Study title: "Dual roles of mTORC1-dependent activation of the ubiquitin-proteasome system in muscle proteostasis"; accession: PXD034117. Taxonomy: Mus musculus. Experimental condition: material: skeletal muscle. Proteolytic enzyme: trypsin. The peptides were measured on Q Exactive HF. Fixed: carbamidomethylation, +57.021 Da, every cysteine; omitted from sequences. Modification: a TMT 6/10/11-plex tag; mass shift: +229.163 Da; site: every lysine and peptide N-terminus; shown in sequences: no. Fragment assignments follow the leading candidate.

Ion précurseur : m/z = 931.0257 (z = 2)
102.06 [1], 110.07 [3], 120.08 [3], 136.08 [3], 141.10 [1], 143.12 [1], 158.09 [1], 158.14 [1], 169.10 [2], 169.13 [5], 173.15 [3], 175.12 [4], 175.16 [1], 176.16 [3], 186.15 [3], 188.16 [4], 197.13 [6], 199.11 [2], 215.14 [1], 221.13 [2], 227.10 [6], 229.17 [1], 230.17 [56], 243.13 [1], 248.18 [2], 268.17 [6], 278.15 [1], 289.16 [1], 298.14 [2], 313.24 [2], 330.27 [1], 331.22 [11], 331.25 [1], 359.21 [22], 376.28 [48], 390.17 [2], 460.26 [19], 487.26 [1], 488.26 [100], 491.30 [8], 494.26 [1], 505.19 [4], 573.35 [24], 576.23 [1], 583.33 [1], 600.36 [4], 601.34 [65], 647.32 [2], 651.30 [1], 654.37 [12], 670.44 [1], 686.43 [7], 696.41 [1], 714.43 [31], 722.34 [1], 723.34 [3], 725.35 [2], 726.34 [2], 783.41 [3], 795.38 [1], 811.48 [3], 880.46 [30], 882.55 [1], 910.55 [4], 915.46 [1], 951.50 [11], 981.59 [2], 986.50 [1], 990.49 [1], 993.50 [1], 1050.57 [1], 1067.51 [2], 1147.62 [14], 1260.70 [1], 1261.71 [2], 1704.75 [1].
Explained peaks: Imm-E (102.06), Imm-Y (136.08), internal AP-CO (141.10), internal AP (169.10), internal PV-CO (169.13), internal PV (197.13), internal PE-CO (199.11), internal EI-CO (215.14), internal PE (227.10), whole tag (230.17), internal EI (243.13), internal PVA (268.17), internal APE (298.14), a1+ (331.22), b1+ (359.21), y1+ (376.28), internal PEY (390.17), a2+ (460.26), b2+ (488.26), y2+ (491.30), internal PVAPE (494.26), internal PEYD (505.19), a3+ (573.35), b3-H2O+ (583.33), b3+ (601.34), y3+ (654.37), a4+ (686.43), b4-H2O+ (696.41), b4+ (714.43), y4+ (783.41), b5+ (811.48), y5+ (880.46), a6+ (882.55), b6+ (910.55), y6+ (951.50), b7+ (981.59), y7+ (1050.57), y8+ (1147.62), y9+ (1260.70)
First choice: EEIIPVAPEYDK
How sure: 99%
Formula: C80[13C]8H139N15[15N]2O26; Monoisotopic mass: 1860.0286 Da; Error: +4.4 ppm; Intensity explained: 88%; Bonds covered: 11 of 11; Protein match: Medium-chain specific acyl-CoA dehydrogenase, mitochondrial (Acadm, P45952); Position in protein: 58-69; Taxon: Mus musculus; Precursor neutral mass: 1860.037 Da